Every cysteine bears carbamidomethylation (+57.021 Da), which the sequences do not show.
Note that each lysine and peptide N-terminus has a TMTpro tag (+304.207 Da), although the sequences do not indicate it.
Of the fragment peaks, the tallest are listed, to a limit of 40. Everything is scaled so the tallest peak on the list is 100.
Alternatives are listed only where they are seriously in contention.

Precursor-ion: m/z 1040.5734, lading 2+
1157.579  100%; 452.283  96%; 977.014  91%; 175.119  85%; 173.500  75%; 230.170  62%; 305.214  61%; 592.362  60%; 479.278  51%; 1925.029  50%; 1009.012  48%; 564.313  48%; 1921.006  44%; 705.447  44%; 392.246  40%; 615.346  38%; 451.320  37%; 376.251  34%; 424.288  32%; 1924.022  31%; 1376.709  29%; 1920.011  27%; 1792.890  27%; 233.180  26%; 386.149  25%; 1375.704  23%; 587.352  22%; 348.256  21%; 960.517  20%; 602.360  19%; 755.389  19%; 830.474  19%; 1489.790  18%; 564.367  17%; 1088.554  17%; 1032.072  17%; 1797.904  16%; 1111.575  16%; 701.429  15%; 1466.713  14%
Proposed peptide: SSLISSLEEEVSILNR
Chance of being right: 99%
Next best: nothing close
Mods: only the fixed ones; Formula: C83[13C]7H155N21[15N]2O32; Mass error: -3.0 ppm; Intensity explained: 32%; Bonds covered: 9 of 15; Taxon: Rattus norvegicus; Order not shown by the fragments: S5-L7, S12-N15
Annotated peaks: y1 (175.119) | intact tag (305.214) | b1 (392.246) | b2 (479.278) | a3 (564.367) | b3 (592.362) | y5 (602.360) | y6 (701.429) | b4 (705.447) | y7 (830.474) | precursor-17^2 (1032.072) | y9 (1088.554) | y12 (1375.704) | y12 13C (1376.709)

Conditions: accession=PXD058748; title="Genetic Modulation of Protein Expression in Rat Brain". Taxonomy: Rattus norvegicus. Brain proteomes of two parental rat strains and 29 HXB/BXH recombinant inbred strains were profiled by TMT-based proteomics to map genetic regulation of protein expression. Runs are fractions of pooled TMT-labelled samples, so individual strains are mixed within each run. Experimental condition: material: whole brain. The digestion used trypsin. These are HCD spectra acquired on Orbitrap Fusion.